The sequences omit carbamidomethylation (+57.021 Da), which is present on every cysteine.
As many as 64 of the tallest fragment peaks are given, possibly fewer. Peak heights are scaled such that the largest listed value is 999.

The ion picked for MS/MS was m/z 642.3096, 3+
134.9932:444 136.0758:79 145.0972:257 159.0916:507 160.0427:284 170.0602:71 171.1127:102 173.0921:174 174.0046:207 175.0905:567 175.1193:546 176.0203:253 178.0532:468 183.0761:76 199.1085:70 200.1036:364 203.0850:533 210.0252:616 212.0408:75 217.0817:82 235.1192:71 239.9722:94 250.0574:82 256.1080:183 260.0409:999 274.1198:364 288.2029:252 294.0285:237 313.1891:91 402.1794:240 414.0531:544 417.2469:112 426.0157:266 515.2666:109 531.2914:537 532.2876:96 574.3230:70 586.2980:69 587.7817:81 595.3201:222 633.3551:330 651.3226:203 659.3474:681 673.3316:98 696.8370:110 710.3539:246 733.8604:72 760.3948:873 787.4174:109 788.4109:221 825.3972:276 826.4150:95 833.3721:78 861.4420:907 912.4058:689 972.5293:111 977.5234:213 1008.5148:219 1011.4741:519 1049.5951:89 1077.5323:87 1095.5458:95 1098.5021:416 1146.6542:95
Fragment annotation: a2 (175.0905) | y1 (175.1193) | b2 (203.0850) | b3-H2O (256.1080) | b3 (274.1198) | y2 (288.2029) | internal AQI (313.1891) | b4 (402.1794) | y3 (417.2469) | b5 (515.2666) | y4 (531.2914) | b6 (586.2980) | y5 (659.3474) | y6 (760.3948) | y7 (861.4420) | y8 (1008.5148) | y9-H2O (1077.5323) | y9 (1095.5458)
Rank 1: AMAQIADESFTTQNELR
Confidence in the match: very high, 99%
Also possible: none
PTMs: none; Chemical formula: C80H129N23O30S; Monoisotopic mass: 1923.8996 Da; Explained intensity: 37%; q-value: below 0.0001; Protein match: DUF2599 domain-containing protein (PA1914, Q9I2J0); Residues: 204-220; Organism: Pseudomonas aeruginosa; Precursor neutral mass: 1923.907 Da
Another precursor seems to contribute: WSVSDDGLSYR/2 at m/z 642.80, with y5 (595.3201) | y8 (912.4058) | y9 (1011.4741) | y10 (1098.5021)

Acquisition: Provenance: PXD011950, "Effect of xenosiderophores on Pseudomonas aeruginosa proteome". The sample was prepared from Pseudomonas aeruginosa PAO1. Recorded for this sample: strain: PAO1; material: cell lysate; medium: iron-starvation medium. The proteins were cleaved with trypsin. The peptides were measured on Q Exactive.